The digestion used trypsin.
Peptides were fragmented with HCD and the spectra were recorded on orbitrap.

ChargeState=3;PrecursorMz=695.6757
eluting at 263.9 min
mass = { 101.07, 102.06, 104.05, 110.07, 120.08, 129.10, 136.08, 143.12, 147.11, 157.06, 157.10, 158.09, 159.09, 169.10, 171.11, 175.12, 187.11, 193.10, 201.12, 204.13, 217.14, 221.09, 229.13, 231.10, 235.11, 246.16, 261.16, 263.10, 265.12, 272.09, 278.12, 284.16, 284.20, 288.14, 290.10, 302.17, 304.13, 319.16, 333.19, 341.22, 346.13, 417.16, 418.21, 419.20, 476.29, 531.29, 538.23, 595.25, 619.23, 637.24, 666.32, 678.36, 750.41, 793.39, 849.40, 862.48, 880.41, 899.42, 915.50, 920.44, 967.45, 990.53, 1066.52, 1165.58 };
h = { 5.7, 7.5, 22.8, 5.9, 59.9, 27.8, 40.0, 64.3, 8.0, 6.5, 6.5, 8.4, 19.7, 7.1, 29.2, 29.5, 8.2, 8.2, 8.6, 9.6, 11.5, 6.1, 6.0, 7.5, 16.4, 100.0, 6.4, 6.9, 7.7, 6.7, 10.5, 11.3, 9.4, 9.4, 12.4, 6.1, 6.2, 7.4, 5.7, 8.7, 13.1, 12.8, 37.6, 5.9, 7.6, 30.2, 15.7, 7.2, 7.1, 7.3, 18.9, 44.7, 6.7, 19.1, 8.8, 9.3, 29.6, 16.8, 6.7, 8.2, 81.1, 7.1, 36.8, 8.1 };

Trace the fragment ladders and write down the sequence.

A precursor at m/z 695.6757 with charge 3+ means a neutral mass of 2084.005 Da.

y ions in order from the C-terminus, measured from water plus a proton (19.018):
y1 175.12: +156.10 = R
y2 246.16: +71.04 = A
y4 418.21: +172.05 = a gap that may be D + G (this step gives no order)
y5 531.29: +113.08 = L/I
y6 678.36: +147.07 = F
y7 793.39: +115.03 = D
y8 880.41: +87.02 = S
y9 967.45: +87.04 = S
y10 1066.52: +99.07 = V
y11 1165.58: +99.06 = V
Interval from the last y ion to the full peptide (MH+): 919.43 = residues left unassigned

Reading from the N-terminal end, the b series starts at a proton (1.007):
b2 171.11: +170.10 = a gap that may be A + V, or G + L/I (this step gives no order)
b3 284.20: +113.09 = L/I
b4 341.22: +57.02 = G
b 849.40: +508.18 = residues left unassigned
b 920.44: +71.04 = A

From these steps alone: [170.10 Da]LG[508.18 Da]AVVSSDFL[172.05 Da]AR. L stands for leucine or isoleucine, which have the same mass.

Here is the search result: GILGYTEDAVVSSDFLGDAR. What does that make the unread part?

Gap 170.10 -> GI (170.106)
Gap 508.18 -> YTED (508.181)
Gap 172.05 -> GD (172.048)
Total: 2084.006 Da calculated, 2084.005 Da from the precursor.

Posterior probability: 0.99
Matched peaks:
102.06,imm. E
120.08,imm. F
136.08,imm. Y
143.12,a2
158.09,y1-NH3
169.10,int VS-H2O
171.11,b2
175.12,y1
187.11,int VS
193.10,int GY-CO
221.09,int GY
229.13,y2-NH3
231.10,int TE
235.11,int DF-CO
246.16,y2
261.16,int FL
263.10,int DF
265.12,int YT
272.09,int SSD-H2O
284.20,b3
290.10,int SSD
341.22,b4
346.13,int TED
417.16,int TEDA
418.21,y4
531.29,y5
678.36,y6
793.39,y7
849.40,b8
880.41,y8
920.44,b9
967.45,y9
1066.52,y10
1165.58,y11